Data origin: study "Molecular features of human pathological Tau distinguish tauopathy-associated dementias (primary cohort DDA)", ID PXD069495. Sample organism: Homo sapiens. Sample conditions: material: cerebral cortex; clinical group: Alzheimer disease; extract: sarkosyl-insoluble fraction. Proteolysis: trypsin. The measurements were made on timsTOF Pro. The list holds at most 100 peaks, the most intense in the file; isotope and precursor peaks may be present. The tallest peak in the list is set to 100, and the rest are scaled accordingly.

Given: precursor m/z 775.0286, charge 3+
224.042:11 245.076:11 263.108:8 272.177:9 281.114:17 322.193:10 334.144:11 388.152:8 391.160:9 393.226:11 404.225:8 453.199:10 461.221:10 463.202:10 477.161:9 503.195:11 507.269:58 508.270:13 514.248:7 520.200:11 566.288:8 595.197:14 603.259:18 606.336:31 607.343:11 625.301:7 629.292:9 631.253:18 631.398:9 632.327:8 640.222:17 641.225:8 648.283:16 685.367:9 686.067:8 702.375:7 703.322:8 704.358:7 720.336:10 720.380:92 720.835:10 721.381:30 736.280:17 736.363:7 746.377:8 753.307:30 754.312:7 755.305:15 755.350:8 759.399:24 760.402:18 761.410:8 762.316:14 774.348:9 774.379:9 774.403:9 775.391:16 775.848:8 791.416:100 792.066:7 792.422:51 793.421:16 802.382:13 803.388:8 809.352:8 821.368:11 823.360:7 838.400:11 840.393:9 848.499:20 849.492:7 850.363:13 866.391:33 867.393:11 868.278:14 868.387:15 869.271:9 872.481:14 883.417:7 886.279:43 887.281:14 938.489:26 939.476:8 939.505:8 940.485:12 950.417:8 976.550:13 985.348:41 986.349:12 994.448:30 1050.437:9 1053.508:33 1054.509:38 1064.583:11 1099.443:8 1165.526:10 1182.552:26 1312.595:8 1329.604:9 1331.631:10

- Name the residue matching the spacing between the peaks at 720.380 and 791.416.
  The difference is 71.036, which corresponds to alanine (A), residue mass 71.037.

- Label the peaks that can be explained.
  393.226 → y3
507.269 → y4
606.336 → y5
720.380 → y6
791.416 → y7
938.489 → y8
1053.508 → y9
1182.552 → y10
640.222 → b5
753.307 → b6
866.391 → b7
994.448 → b8
1165.526 → y10-NH3
1312.595 → y11-NH3
720.336 → y12-H2O++
736.280 → b6-NH3
838.400 → a7
477.161 → GMNC(+71.04) internal
520.200 → QFED internal
508.270 → y4 M+1
607.343 → y5 M+1
641.225 → b5 M+1
720.835 → y12-H2O++ M+1
721.381 → y6 M+1
754.312 → b6 M+1
792.422 → y7 M+1
793.421 → y7 M+2
867.393 → b7 M+1
1054.509 → y9 M+1

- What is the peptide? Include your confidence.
  1. YGMNC(+71.04)LIQFEDFANVNAFR [0.99]

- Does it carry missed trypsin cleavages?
  Count: 0.